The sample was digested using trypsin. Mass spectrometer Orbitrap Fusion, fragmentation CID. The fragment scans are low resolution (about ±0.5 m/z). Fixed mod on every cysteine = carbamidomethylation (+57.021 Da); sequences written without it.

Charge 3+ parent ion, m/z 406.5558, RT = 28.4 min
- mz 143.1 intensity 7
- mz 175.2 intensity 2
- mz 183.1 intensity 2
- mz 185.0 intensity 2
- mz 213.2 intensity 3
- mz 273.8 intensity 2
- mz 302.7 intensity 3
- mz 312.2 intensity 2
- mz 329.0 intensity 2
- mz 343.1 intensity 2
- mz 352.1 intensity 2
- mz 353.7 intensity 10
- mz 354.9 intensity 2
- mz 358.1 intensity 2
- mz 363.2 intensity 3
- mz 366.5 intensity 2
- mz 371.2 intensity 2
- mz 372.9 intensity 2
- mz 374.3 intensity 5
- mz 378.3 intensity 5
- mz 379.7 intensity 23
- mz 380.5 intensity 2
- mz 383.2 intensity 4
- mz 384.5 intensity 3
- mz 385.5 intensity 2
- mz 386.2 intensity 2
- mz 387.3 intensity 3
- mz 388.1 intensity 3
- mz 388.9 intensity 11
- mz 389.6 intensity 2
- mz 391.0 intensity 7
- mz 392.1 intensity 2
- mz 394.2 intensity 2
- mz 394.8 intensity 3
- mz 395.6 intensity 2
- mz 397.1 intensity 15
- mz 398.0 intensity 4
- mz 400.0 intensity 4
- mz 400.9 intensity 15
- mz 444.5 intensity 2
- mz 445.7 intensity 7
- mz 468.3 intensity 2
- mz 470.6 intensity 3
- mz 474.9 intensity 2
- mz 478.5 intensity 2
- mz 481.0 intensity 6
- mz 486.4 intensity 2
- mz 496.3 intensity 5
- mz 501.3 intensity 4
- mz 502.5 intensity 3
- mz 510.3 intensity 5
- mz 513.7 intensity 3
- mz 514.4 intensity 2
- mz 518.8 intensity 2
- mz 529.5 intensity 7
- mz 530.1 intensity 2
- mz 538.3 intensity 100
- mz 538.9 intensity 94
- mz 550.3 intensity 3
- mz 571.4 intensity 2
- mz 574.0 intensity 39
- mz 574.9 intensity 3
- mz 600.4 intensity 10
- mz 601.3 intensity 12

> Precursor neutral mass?
In daltons, 1216.646, from (m/z − 1.00728) × 3.

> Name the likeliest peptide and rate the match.
AADEVQKLTDK
P(correct): 99%

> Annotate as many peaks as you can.
  143.1 b2
  363.2 y3
  387.3 b4
  400.9 parent-H2O+++
  538.3 y9++
  574.0 y10++

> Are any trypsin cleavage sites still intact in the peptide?
1, C-terminal to K7.

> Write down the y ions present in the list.
y3, y9 and y10.

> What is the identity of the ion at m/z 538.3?
mz=538.3; ion=y9++; description=the last 9 residues (DEVQKLTDK), charge 2+

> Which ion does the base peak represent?
Assignment for m/z 538.3: y9++, i.e. the last 9 residues (DEVQKLTDK), charge 2+.